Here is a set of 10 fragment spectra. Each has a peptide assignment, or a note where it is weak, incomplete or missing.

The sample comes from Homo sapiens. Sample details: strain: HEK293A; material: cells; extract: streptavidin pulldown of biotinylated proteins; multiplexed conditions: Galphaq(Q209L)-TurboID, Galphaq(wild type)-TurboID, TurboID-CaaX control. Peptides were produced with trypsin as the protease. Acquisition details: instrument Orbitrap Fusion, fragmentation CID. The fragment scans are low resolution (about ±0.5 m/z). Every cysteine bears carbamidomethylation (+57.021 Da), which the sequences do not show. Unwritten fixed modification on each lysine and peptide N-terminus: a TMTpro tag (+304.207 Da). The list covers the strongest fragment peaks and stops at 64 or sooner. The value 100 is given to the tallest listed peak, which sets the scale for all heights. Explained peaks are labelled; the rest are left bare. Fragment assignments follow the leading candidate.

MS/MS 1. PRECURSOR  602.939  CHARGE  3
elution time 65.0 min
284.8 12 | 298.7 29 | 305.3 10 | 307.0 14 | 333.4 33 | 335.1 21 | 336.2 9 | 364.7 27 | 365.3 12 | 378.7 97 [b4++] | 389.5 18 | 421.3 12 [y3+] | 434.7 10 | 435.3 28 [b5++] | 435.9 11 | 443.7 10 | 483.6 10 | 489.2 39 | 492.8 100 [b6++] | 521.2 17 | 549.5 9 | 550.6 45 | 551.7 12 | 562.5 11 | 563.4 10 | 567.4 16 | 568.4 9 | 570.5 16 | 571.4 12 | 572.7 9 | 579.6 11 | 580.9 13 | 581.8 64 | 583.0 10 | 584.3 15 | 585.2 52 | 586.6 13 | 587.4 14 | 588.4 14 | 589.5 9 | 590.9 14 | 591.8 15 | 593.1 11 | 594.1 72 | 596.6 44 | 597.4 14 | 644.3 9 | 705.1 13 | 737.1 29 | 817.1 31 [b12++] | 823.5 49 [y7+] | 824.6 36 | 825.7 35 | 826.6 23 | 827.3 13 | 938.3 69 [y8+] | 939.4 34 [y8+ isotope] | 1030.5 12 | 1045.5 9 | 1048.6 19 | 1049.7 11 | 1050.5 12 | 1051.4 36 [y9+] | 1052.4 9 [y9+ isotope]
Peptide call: GPHCLN(+0.98)GGQCMDR, probability 99%
Modifications: deamidation on N6 | Species: Homo sapiens

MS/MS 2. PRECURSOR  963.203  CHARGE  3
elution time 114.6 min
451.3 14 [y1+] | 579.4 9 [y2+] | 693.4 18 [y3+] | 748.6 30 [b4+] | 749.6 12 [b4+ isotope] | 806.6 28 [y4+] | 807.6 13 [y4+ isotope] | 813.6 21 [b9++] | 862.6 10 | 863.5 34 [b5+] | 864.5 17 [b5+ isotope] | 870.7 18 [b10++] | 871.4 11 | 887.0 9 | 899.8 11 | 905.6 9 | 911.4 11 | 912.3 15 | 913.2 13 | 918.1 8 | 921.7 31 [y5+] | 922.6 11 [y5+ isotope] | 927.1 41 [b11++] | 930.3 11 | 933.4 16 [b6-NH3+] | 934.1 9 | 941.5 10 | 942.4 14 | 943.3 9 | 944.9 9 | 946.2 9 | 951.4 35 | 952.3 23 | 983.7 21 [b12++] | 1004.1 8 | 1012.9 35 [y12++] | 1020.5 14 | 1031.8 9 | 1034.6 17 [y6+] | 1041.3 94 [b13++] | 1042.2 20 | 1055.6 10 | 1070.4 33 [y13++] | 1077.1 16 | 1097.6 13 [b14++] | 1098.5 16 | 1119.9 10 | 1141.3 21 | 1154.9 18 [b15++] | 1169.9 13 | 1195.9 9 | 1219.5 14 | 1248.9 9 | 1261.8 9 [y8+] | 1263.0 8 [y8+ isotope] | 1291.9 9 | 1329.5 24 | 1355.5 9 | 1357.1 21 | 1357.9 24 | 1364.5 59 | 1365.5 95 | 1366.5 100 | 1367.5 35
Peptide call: SLQDDSKNENLLDLNQK at M+1, probability 40%; else SLQDDSKN(+0.98)ENLLDLNQK, probability 35%; else SLQDDSKNEN(+0.98)LLDLNQK, probability 5%; else other, probability 20%
Species: Homo sapiens

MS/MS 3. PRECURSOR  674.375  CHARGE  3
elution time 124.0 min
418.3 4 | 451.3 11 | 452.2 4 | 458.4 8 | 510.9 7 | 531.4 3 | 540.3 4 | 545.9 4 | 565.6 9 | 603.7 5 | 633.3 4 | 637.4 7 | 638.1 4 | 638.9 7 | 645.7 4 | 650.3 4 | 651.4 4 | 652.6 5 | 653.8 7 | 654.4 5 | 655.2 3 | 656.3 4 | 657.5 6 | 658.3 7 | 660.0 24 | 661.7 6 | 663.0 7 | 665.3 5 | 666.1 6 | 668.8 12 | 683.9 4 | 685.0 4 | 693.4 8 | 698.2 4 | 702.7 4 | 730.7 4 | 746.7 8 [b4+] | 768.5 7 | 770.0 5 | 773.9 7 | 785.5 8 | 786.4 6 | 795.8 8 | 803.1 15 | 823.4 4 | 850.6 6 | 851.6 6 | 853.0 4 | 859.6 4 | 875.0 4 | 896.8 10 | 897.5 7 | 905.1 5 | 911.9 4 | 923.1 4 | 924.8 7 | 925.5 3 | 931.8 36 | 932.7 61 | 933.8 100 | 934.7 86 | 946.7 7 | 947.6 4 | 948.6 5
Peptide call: RGDLLSGANGGTRGTQR at M+1, probability 30%; else other, probability 70%

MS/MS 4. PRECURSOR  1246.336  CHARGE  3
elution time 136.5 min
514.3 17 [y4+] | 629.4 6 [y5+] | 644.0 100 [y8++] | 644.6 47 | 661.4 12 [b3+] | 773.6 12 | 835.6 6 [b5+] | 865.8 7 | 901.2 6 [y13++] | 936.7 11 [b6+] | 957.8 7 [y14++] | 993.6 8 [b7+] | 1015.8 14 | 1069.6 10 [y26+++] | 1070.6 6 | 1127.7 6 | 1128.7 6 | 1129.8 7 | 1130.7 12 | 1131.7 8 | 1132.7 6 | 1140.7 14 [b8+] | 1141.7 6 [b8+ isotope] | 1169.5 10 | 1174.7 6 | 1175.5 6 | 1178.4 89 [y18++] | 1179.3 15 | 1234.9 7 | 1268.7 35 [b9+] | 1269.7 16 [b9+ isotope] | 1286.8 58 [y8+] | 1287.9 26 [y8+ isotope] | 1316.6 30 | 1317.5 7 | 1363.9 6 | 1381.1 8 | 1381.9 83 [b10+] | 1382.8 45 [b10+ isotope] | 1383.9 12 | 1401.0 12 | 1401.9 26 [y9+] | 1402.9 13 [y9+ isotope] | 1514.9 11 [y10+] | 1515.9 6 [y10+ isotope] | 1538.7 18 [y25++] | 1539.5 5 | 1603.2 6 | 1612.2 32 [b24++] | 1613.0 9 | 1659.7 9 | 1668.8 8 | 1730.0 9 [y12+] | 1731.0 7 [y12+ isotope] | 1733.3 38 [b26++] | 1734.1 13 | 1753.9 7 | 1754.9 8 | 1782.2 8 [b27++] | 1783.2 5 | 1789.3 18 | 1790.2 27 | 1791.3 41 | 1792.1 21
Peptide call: NLESSTGFQIPSQ(+0.98)ELASQIDPQKDIEPR, probability 35%; else NLESSTGFQIPSQELASQ(+0.98)IDPQKDIEPR, probability 25%; else NLESSTGFQIPSQELASQIDPQKDIEPR at M+1, probability 20%; else NLESSTGFQ(+0.98)IPSQELASQIDPQKDIEPR, probability 10%
Species: Homo sapiens

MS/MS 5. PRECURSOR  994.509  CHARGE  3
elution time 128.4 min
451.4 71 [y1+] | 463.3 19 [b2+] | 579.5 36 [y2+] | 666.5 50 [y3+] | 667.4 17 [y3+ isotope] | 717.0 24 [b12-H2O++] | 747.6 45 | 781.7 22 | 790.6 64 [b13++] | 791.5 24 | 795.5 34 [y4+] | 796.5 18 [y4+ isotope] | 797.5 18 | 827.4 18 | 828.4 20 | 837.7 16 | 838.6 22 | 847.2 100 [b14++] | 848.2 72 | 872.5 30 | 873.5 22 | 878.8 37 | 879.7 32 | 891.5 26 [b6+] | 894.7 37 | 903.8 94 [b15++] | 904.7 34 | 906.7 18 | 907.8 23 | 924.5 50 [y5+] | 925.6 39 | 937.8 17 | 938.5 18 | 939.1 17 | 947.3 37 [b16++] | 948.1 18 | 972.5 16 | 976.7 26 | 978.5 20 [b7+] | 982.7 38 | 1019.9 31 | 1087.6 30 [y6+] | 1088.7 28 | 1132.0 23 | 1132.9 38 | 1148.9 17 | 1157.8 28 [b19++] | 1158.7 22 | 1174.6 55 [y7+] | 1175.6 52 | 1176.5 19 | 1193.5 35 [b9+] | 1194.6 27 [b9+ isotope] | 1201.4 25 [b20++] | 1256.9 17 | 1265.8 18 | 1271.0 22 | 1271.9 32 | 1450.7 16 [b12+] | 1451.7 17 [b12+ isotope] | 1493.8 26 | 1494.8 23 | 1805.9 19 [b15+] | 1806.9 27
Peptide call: GTPDSESSQGSLELLSYEESQK at M+2, probability 70%; else GTPDSESSQ(+0.98)GSLELLSYEESQK at M+1, probability 30%
Deamidation and a 13C precursor both add about 1 Da.
Species: Homo sapiens

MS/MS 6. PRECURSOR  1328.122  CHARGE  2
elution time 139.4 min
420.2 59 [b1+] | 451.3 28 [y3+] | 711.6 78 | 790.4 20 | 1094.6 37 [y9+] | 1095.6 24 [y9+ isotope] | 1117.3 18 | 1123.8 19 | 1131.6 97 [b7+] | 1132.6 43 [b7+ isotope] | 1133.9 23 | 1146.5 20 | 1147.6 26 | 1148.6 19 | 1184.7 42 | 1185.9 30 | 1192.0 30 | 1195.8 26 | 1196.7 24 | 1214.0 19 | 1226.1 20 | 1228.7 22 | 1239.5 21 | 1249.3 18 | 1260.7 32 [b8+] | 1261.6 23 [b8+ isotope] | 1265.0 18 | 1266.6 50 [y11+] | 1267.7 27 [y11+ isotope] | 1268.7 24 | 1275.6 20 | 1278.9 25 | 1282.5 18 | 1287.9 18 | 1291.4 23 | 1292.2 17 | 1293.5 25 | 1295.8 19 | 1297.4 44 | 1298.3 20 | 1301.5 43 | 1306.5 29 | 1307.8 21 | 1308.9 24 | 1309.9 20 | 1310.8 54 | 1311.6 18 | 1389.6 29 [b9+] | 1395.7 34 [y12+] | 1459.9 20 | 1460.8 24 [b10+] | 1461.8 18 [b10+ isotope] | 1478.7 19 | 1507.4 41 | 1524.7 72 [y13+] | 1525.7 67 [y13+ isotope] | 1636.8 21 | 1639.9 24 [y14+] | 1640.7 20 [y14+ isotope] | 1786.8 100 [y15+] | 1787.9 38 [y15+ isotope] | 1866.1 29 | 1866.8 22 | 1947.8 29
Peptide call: N(+0.98)AFACFDEEATGTIQEDYLR, probability 85%; else other, probability 15%
Modifications: deamidation on N1

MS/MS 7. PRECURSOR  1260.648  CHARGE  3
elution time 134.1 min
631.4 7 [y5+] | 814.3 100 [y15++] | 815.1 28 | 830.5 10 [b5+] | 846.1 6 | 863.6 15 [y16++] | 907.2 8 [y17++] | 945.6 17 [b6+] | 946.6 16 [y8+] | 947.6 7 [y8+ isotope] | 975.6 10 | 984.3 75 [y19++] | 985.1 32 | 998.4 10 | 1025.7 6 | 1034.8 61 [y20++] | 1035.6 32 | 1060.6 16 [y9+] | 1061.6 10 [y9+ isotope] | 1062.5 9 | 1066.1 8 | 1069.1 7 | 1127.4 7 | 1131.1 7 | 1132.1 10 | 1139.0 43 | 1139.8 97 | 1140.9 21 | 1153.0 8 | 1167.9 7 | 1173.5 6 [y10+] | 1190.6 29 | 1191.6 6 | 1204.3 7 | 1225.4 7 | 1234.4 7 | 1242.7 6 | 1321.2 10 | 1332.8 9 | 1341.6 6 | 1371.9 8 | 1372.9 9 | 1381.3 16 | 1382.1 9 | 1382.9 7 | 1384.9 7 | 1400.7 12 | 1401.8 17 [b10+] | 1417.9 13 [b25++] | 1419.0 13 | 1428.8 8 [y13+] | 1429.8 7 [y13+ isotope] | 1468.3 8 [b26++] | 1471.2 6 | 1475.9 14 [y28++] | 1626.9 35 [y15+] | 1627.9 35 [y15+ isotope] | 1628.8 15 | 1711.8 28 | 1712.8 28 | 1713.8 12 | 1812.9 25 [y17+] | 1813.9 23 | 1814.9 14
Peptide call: GLQNIDPEN(+0.98)DPDVTPGSVPTGPTINTTIQDVNR, probability 25%; else GLQNIDPENDPDVTPGSVPTGPTIN(+0.98)TTIQDVNR, probability 15%; else GLQNIDPENDPDVTPGSVPTGPTINTTIQDVNR at M+1, probability 15%; else other, probability 45%

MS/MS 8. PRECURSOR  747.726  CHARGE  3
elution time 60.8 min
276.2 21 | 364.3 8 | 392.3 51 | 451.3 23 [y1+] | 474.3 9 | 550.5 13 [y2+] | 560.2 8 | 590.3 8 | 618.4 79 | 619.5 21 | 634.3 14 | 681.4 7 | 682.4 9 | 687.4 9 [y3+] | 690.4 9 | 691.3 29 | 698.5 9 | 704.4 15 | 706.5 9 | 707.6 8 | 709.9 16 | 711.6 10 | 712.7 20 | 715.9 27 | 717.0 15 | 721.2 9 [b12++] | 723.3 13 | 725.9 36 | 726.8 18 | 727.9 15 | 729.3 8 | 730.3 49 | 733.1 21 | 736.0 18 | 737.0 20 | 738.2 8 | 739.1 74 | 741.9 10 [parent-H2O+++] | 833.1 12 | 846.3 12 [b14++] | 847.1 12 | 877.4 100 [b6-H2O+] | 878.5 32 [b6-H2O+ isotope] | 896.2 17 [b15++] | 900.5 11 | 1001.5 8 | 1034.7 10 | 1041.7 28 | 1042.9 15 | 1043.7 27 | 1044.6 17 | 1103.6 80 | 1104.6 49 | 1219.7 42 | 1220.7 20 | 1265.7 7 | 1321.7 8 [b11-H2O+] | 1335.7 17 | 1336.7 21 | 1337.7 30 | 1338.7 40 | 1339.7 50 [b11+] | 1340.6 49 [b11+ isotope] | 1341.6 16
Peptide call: GN(+0.98)TETSASASQTNHVK, probability 20%; else GNTETSASASQTN(+0.98)HVK, probability 5%; else GNTETSASASQ(+0.98)TNHVK, probability 5%; else other, probability 70%
Same sequence; the site is what is uncertain.

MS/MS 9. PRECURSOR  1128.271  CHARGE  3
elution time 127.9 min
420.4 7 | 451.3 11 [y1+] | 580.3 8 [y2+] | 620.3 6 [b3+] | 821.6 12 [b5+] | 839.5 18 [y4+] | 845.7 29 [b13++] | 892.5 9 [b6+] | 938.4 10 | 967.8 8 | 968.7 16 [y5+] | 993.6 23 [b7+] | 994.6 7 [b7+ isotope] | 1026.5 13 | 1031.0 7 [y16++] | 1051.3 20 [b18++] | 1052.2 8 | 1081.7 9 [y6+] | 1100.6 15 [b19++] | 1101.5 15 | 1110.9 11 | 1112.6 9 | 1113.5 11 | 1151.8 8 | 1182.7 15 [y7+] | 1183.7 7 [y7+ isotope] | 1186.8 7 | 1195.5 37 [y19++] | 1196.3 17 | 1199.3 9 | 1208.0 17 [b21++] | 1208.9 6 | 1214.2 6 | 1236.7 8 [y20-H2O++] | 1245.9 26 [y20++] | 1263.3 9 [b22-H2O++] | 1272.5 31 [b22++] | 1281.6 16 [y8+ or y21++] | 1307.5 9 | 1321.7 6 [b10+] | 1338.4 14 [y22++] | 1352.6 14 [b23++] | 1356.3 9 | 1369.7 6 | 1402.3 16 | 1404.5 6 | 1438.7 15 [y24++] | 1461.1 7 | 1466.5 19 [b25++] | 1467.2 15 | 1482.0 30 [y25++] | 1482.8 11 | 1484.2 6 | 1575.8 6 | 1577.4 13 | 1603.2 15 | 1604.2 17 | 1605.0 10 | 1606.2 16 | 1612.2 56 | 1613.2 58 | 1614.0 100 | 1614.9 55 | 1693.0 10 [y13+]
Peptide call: DSLSNATPCAVLRPSGAVVTLECVEK at M+1, probability 70%; else DSLSN(+0.98)ATPCAVLRPSGAVVTLECVEK, probability 10%; else other, probability 20%

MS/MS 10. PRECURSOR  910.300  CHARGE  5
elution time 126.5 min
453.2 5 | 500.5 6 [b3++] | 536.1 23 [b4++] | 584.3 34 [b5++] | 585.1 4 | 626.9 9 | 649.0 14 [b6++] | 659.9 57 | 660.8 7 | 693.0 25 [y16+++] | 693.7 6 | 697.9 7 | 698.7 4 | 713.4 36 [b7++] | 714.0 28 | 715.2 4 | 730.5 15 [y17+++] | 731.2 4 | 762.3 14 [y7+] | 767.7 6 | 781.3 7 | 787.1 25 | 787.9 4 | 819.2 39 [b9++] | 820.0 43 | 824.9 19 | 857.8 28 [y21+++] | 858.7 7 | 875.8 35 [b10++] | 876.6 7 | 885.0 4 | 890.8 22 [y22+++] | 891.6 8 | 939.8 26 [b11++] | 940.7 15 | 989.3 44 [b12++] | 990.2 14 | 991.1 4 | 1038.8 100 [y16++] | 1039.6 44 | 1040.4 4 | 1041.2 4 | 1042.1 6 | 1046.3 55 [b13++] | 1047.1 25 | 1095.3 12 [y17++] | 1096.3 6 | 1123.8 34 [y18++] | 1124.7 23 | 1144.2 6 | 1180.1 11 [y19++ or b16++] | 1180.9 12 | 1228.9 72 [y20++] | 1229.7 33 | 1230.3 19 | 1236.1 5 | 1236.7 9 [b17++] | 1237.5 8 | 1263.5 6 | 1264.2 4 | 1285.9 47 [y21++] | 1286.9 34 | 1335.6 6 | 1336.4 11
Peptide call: VYKAPEEPNIQVNPLGIPVNSKEPEEVATCVGR at M+1, probability 30%; else VYKAPEEPNIQVN(+0.98)PLGIPVNSKEPEEVATCVGR, probability 20%; else VYKAPEEPN(+0.98)IQVNPLGIPVNSKEPEEVATCVGR, probability 20%; else VYKAPEEPNIQVNPLGIPVN(+0.98)SKEPEEVATCVGR, probability 5%; else other, probability 25%